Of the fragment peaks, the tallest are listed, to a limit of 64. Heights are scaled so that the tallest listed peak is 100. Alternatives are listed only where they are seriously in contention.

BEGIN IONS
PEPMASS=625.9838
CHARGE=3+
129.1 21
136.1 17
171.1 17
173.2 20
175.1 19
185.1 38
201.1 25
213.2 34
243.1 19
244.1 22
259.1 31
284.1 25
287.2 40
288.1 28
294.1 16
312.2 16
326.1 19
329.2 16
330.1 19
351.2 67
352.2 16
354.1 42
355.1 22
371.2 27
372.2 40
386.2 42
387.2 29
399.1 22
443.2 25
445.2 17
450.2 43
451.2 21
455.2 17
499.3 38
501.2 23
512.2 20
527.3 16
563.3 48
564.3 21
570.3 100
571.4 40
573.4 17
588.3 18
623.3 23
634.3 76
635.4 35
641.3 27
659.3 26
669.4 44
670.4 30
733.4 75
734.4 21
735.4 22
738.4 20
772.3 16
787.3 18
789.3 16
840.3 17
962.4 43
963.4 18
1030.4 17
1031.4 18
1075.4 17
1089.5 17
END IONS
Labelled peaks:
294.1  y2 +M[Oxidation]K
351.2  y3 +G
450.2  y4 +V
563.3  y5 +I
634.3  y6 +A
733.4  y7 +V
1089.5  y11
259.1  b2 +EE
372.2  b3 +I
501.2  b4 +E
588.3  b5 +S
659.3  b6 +A
787.3  b7 +Q
1030.4  b10 +AGD
129.1  y1-18
354.1  b3-18
641.3  b6-18
840.3  b8-18
352.2  y3 M+1
564.3  y5 M+1
635.4  y6 M+1
734.4  y7 M+1
Possible identities:
* EEIESAQAGDIVAIVGM[Oxidation]K (0.99)
PTMs: oxidation on M17 | Explained intensity: 40% | Backbone bonds with an ion: 13 of 17 | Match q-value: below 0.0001 | From protein: Elongation factor G 2 (fusA2, Q10W80) | Residues: 362-379 | Protein's organism: Trichodesmium erythraeum | Observed mass: 1874.930 Da | Order not shown by the fragments: A8-D10, M17-K18

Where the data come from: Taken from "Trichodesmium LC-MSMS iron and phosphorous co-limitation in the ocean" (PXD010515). The specimen is from Trichodesmium erythraeum IMS101. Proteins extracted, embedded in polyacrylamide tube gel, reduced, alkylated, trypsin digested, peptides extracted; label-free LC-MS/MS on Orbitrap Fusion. The digestion used trypsin. The spectra were recorded on Orbitrap Fusion. Low-resolution MS/MS; allow 0.5 m/z on fragment masses.